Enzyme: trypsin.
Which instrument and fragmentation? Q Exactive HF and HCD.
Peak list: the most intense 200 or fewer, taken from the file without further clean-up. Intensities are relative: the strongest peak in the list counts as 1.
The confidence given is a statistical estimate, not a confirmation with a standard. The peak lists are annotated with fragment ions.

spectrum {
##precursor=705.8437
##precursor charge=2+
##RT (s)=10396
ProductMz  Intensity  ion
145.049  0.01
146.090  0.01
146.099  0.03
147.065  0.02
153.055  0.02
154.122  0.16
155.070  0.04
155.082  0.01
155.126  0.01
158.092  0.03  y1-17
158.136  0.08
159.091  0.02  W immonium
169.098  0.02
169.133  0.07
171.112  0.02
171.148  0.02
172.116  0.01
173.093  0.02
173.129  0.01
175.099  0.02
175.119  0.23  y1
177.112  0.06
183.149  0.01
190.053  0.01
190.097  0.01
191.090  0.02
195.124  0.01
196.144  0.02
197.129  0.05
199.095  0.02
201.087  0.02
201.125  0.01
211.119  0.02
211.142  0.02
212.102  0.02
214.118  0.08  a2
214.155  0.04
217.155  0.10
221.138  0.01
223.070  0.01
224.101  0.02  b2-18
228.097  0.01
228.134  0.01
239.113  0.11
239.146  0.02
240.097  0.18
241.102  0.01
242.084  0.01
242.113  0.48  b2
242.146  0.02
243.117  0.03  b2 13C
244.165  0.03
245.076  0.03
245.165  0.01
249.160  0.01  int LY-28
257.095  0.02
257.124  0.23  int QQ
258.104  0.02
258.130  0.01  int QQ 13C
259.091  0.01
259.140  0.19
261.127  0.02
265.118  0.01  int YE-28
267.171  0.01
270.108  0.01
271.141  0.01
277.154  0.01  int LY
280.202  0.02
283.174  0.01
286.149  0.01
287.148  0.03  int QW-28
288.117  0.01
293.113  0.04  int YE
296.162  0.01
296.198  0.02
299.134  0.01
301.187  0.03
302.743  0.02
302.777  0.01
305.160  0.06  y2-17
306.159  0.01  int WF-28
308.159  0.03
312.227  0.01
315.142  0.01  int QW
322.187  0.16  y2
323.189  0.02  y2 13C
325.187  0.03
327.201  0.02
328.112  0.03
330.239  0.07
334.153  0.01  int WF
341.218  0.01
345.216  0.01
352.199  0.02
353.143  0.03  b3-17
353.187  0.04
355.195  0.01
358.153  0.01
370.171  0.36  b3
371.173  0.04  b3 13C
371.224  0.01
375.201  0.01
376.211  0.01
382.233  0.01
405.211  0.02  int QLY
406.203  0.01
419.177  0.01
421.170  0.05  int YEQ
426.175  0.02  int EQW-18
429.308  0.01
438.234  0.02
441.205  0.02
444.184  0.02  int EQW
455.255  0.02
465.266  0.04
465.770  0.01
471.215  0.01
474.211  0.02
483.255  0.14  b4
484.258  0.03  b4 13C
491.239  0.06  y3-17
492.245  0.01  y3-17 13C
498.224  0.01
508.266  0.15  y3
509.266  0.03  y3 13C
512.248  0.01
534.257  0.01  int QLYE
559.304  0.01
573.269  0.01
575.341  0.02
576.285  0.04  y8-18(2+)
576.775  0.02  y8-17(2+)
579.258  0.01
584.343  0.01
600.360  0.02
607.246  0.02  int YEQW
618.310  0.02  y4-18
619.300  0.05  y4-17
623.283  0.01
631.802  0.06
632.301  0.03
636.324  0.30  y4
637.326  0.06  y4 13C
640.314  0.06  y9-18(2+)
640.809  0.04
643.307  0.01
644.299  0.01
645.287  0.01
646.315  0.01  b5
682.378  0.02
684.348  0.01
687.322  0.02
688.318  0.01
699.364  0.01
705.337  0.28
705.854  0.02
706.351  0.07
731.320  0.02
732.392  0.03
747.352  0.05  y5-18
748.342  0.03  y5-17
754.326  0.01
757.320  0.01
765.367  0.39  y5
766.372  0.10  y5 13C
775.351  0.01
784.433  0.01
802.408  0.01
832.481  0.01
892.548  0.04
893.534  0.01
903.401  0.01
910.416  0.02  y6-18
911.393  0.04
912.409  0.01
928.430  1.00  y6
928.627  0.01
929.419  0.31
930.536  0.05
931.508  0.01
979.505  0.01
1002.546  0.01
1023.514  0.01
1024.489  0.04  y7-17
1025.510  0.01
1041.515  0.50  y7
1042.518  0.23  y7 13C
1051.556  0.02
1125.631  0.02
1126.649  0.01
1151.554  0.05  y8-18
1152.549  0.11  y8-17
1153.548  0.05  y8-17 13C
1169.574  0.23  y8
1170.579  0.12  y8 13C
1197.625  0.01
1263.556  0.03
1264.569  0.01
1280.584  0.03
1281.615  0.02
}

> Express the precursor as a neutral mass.
The value is 1409.673 Da, the product of (m/z − 1.00728) and 2.

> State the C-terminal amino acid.
Arginine, i.e. R.

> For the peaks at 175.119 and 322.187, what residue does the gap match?
The match is phenylalanine (F): gap 147.068, residue mass 147.068.

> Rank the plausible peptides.
(ac)-AQQLYEQWFR (99%)